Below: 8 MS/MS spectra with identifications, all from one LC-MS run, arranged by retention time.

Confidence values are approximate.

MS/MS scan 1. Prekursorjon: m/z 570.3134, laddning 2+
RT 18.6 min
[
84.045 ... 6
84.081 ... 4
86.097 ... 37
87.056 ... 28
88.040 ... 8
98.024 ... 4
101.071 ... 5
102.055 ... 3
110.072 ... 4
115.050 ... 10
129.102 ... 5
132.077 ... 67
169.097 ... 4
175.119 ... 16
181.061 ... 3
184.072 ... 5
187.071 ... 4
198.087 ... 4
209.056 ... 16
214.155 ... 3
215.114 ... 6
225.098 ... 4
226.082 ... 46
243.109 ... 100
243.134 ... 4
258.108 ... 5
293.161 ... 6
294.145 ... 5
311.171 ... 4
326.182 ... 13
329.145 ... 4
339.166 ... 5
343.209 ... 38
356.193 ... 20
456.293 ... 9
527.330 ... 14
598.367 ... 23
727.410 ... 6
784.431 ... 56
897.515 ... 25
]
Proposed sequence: NQIGEAAIPAR, firm
Interpreted peaks: 243.109 -> b2, 784.431 -> y8, 226.082 -> b2-NH3, 343.209 -> y3, 86.097 -> immonium L/I, 87.056 -> a1, 897.515 -> y9, 598.367 -> y6, 356.193 -> b3, 175.119 -> y1, 527.330 -> y5, 326.182 -> y3-NH3, 456.293 -> y4, 727.410 -> y7, 215.114 -> a2, 84.045 -> immonium E-H2O, 339.166 -> b3-NH3, 258.108 -> internal-GEA, 101.071 -> immonium Q, 329.145 -> internal-GEAA, 187.071 -> internal-GE, 225.098 -> b2-H2O, 169.097 -> internal-PA, 102.055 -> immonium E

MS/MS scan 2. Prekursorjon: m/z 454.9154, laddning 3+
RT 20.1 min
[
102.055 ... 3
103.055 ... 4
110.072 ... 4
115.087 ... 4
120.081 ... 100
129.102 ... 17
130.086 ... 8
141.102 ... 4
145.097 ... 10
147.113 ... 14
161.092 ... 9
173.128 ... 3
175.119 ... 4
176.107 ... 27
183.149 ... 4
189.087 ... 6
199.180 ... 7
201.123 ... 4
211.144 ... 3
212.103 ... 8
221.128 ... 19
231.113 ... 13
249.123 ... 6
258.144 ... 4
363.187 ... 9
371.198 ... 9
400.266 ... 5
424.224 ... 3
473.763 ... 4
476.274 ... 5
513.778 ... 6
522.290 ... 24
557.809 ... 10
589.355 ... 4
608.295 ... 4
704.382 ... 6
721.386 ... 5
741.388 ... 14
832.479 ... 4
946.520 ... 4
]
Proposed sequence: FTAPNKDILSEK, firm
Interpreted peaks: 120.081 -> immonium F, 522.290 -> y9^2, 221.128 -> a2, 129.102 -> y1-H2O, 147.113 -> y1, 231.113 -> b2-H2O, 557.809 -> y10^2, 363.187 -> y3, 212.103 -> internal-PN, 130.086 -> y1-NH3, 704.382 -> y6, 513.778 -> y9-NH3^2, 249.123 -> b2, 476.274 -> y4, 589.355 -> y5, 258.144 -> y2-H2O, 201.123 -> internal-LS, 946.520 -> y8, 832.479 -> y7, 473.763 -> y8^2, 102.055 -> immonium E, 173.128 -> internal-LS-CO

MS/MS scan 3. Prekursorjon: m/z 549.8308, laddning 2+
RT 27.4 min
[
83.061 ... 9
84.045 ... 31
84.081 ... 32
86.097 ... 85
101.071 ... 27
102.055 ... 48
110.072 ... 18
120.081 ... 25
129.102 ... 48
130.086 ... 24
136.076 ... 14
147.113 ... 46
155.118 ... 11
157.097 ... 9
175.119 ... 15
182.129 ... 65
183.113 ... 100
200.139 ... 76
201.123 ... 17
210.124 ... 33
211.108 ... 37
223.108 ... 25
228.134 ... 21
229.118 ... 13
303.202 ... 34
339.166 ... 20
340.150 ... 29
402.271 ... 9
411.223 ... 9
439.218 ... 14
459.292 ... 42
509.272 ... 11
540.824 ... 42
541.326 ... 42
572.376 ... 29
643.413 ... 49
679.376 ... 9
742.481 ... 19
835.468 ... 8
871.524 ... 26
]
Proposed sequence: QVEVALGVGVK, firm
Interpreted peaks: 86.097 -> immonium L/I, 200.139 -> a2, 643.413 -> y7, 102.055 -> immonium E, 129.102 -> y1-H2O, 147.113 -> y1, 541.326 -> p-H2O^2+i, 459.292 -> y5, 540.824 -> p-H2O^2, 211.108 -> b2-NH3, 303.202 -> y3, 210.124 -> b2-H2O, 84.081 -> immonium K-NH3, 84.045 -> immonium E-H2O, 572.376 -> y6, 340.150 -> b3-NH3, 101.071 -> a1, 871.524 -> y9, 130.086 -> y1-NH3, 228.134 -> b2, 339.166 -> b3-H2O, 742.481 -> y8, 201.123 -> internal-VE-CO, 439.218 -> b4-NH3, 229.118 -> internal-VE, 509.272 -> b5-H2O, 679.376 -> b7-H2O, 402.271 -> y4, 157.097 -> internal-GV, 835.468 -> b9-H2O

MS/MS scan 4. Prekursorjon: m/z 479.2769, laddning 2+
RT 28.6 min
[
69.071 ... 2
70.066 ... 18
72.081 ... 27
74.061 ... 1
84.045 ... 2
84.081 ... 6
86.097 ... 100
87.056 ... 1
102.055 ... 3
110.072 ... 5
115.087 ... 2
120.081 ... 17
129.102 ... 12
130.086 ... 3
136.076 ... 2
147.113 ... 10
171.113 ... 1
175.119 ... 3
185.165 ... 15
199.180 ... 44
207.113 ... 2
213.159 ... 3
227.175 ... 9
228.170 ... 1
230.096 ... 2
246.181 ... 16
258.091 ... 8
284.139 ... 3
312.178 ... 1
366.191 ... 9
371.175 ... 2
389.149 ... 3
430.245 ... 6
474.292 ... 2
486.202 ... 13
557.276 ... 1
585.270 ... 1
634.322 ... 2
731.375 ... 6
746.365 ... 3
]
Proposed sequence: IIPC[Carbamidomethyl]LDVK, firm
Interpreted peaks: 86.097 -> immonium L/I, 199.180 -> a2, 72.081 -> immonium V, 70.066 -> immonium P, 246.181 -> y2, 486.202 -> internal-PC[Carbamidomethyl]LD, 129.102 -> y1-H2O, 147.113 -> y1, 366.191 -> y6^2, 227.175 -> b2, 258.091 -> internal-PC[Carbamidomethyl], 731.375 -> y6, 84.081 -> immonium K-NH3, 130.086 -> y1-NH3, 389.149 -> internal-C[Carbamidomethyl]LD, 371.175 -> internal-IPC[Carbamidomethyl], 230.096 -> internal-PC[Carbamidomethyl]-CO, 474.292 -> y4, 634.322 -> y5, 228.170 -> y2-H2O, 585.270 -> internal-PC[Carbamidomethyl]LDV

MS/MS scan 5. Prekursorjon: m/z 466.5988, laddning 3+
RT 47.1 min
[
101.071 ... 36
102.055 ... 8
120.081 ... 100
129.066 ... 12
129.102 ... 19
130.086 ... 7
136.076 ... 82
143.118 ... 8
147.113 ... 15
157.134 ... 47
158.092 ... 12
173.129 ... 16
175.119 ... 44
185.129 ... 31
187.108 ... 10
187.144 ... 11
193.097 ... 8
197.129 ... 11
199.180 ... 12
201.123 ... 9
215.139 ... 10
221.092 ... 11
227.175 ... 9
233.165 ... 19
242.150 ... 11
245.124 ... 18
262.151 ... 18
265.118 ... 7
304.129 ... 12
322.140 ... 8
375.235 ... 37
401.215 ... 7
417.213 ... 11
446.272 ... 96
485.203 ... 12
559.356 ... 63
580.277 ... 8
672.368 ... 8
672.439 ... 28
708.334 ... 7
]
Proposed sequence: YGYTLQILALSR, firm
Interpreted peaks: 446.272 -> y4, 136.076 -> immonium Y, 559.356 -> y5, 157.134 -> internal-LA-CO, 175.119 -> y1, 375.235 -> y3, 101.071 -> immonium Q, 185.129 -> internal-LA, 672.439 -> y6, 245.124 -> y2-NH3, 262.151 -> y2, 173.129 -> internal-LS-CO, 485.203 -> b4, 158.092 -> y1-NH3, 304.129 -> internal-GYT-H2O, 199.180 -> internal-IL-CO, 187.144 -> internal-TL-CO, 242.150 -> internal-LQ, 221.092 -> b2, 197.129 -> internal-TL-H2O, 215.139 -> internal-TL, 201.123 -> internal-LS, 227.175 -> internal-IL, 580.277 -> b5-H2O, 193.097 -> a2, 322.140 -> internal-GYT, 265.118 -> internal-YT, 708.334 -> b6-H2O

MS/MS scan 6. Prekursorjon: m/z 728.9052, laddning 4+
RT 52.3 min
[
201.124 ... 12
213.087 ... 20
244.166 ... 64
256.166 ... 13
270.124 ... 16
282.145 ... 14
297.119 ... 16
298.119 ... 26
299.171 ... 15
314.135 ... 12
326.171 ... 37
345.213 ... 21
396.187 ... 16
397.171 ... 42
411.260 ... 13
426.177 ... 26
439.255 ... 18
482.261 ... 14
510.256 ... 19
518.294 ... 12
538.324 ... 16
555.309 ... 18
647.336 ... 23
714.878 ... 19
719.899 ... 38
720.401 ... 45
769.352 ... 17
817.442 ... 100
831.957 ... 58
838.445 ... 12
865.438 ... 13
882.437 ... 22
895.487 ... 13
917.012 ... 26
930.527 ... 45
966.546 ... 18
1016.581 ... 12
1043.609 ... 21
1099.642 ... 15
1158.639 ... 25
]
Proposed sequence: EWQPDLIVVGLPTDLHGKELDVITPK, good
Interpreted peaks: 244.166 -> y2, 831.957 -> y15^2, 326.171 -> internal-PDL, 426.177 -> b3-H2O, 917.012 -> y17^2, 298.119 -> b2-H2O, 882.437 -> b7, 345.213 -> y3, 439.255 -> internal-PDLI, 966.546 -> y18^2, 769.352 -> b6, 538.324 -> internal-PDLIV, 1099.642 -> y10, 411.260 -> internal-VITP, 256.166 -> internal-VVG, 314.135 -> internal-PTD
Probable co-eluting peptide: QGLDLLGIETLER (2+, m/z 728.90): 299.171 -> b3, 518.294 -> y4, 647.336 -> y5, 817.442 -> y7, 930.527 -> y8, 1043.609 -> y9, 1158.639 -> y10

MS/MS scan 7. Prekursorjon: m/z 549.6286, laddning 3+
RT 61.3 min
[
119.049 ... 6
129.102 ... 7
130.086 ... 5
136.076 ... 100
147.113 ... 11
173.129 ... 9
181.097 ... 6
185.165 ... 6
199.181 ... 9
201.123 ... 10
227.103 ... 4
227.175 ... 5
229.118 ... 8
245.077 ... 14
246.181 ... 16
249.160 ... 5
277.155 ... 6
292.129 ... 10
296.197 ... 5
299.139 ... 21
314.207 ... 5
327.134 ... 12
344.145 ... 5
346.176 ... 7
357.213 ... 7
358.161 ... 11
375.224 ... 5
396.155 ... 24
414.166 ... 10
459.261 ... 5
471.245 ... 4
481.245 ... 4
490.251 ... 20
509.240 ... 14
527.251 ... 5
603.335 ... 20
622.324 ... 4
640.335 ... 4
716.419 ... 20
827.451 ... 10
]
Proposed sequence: YYSIIYQLIDEVK, firm
Interpreted peaks: 136.076 -> immonium Y, 396.155 -> b3-H2O, 299.139 -> a2, 490.251 -> y4, 603.335 -> y5, 716.419 -> y6, 246.181 -> y2, 509.240 -> b4-H2O, 245.077 -> internal-DE, 327.134 -> b2, 147.113 -> y1, 358.161 -> internal-IDE, 414.166 -> b3, 201.123 -> internal-SI, 292.129 -> internal-YQ, 827.451 -> y7-NH3, 199.181 -> internal-II-CO, 173.129 -> internal-SI-CO, 229.118 -> internal-ID, 357.213 -> y3-H2O, 129.102 -> y1-H2O, 277.155 -> internal-IY, 130.086 -> y1-NH3, 375.224 -> y3, 344.145 -> internal-DEV, 249.160 -> internal-IY-CO, 227.175 -> internal-II, 296.197 -> internal-SII-H2O, 527.251 -> b4, 314.207 -> internal-SII, 471.245 -> internal-LIDE, 622.324 -> b5-H2O, 640.335 -> b5

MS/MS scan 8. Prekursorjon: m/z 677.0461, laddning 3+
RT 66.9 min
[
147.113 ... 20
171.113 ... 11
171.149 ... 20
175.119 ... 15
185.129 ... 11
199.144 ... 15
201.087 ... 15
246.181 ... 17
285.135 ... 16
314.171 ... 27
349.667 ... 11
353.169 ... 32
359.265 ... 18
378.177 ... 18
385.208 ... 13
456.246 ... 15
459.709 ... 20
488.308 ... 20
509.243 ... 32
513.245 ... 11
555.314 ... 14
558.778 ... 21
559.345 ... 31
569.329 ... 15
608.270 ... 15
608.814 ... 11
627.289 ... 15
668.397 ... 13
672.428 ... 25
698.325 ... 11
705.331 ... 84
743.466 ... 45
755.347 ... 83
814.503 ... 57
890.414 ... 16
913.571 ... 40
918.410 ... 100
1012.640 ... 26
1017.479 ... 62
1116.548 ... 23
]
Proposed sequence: HFEVNAGYVVVAALAELVK, firm
Interpreted peaks: 918.410 -> b8, 755.347 -> b7, 1017.479 -> b9, 814.503 -> y8, 743.466 -> y7, 913.571 -> y9, 509.243 -> b9^2, 559.345 -> y5, 314.171 -> internal-LAE, 1012.640 -> y10, 672.428 -> y6, 1116.548 -> b10, 558.778 -> b10^2, 171.149 -> internal-VV-CO, 488.308 -> y4, 459.709 -> b8^2, 147.113 -> y1, 378.177 -> b7^2, 359.265 -> y3, 246.181 -> y2, 890.414 -> a8, 285.135 -> b2, 627.289 -> b5, 199.144 -> internal-VV, 201.087 -> internal-AE, 385.208 -> internal-ALAE, 513.245 -> b4, 349.667 -> b6^2, 185.129 -> internal-AL, 698.325 -> b6, 171.113 -> internal-VA

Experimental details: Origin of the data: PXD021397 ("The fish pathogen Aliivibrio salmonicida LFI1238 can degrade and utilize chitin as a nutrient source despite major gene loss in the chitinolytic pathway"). Sample organism: Aliivibrio salmonicida LFI1238. Sample conditions: strain: LFI1238; medium: minimal medium with 1% beta-chitin as sole carbon source; time: mid-exponential phase. The digesting enzyme was trypsin. Acquisition details: instrument Q Exactive, fragmentation HCD.